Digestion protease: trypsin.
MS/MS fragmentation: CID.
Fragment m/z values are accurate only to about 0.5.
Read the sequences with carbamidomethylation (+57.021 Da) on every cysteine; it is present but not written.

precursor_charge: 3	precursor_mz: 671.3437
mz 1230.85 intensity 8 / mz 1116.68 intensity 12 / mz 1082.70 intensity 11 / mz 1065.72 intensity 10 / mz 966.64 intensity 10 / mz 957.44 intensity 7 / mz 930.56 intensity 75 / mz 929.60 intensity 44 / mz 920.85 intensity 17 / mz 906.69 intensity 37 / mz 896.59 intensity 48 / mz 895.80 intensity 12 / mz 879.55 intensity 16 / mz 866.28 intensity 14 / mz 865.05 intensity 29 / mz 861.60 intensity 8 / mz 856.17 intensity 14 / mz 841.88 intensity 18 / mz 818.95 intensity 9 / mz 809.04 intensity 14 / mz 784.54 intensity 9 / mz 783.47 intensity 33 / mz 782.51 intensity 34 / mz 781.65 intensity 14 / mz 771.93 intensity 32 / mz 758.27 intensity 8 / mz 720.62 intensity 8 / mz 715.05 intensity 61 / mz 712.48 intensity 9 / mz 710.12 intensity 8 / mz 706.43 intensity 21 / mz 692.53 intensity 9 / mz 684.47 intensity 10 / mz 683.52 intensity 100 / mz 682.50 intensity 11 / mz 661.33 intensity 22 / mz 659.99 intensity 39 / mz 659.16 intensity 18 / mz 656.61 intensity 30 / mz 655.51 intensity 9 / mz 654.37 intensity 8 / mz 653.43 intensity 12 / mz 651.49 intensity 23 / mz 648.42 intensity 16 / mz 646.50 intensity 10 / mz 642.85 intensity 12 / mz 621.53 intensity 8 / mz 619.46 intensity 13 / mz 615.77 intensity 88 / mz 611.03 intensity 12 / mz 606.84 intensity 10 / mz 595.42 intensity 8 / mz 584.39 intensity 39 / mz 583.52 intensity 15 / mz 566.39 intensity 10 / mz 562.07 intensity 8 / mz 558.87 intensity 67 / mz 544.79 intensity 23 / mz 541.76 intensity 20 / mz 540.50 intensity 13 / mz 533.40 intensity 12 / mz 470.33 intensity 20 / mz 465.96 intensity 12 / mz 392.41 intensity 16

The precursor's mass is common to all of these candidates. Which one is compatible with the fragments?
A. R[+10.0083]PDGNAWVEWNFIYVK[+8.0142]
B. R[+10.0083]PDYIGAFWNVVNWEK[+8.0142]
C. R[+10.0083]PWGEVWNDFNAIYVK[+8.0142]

Choice B (R[+10.0083]PDYIGAFWNVVNWEK[+8.0142]). Count the b and y ions that match: 5 for A, 21 for B and 5 for C.

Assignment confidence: 99%
Fragment annotation: 392.41 is b7²⁺ | 465.96 is b8²⁺ | 470.33 is y3 | 541.76 is y8²⁺ | 558.87 is b9²⁺ | 566.39 is y4-H2O | 584.39 is y4 | 615.77 is b10²⁺ or y9²⁺ | 655.51 is b5 | 656.61 is b11-H2O²⁺ | 683.52 is y5 | 712.48 is b6 | 715.05 is b12²⁺ | 771.93 is b13²⁺ | 782.51 is y6 | 856.17 is b14-H2O²⁺ | 865.05 is b14²⁺ | 879.55 is y7-NH3 | 896.59 is y7 | 929.60 is b15²⁺ | 930.56 is b8 | 1082.70 is y8 | 1116.68 is b9 | 1230.85 is b10